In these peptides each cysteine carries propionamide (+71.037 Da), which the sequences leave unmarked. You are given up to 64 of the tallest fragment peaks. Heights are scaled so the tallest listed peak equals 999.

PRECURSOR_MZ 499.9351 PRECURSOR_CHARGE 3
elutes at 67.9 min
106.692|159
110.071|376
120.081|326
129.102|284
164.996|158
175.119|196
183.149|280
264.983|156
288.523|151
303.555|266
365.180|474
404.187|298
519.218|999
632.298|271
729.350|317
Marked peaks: 519.218 is y5 | 365.180 is y7++ | 729.350 is y7 | 404.187 is y4 | 632.298 is y6 | 175.119 is y1
Call: LSEAVLGVPLDGGDR (fairly high)
Chemical formula: C64H108N18O23
Monoisotopic mass: 1496.7835 Da
Error: -0.0 ppm
Matched intensity: 54%
Cleavages seen: 5 of 14
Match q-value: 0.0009
Organism: Bos taurus
Observed mass: 1496.783 Da
Residues whose order the peaks leave open: L1-V8, G12-D14

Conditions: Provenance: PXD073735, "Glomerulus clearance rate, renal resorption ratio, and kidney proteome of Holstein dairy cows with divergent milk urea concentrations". Origin (species): Bos taurus. Conditions of this sample: strain: German Holstein; material: kidney cortex and medulla; medium: total mixed ration, 15% crude protein. Digestion enzyme: trypsin. Acquisition was done on Q Exactive HF.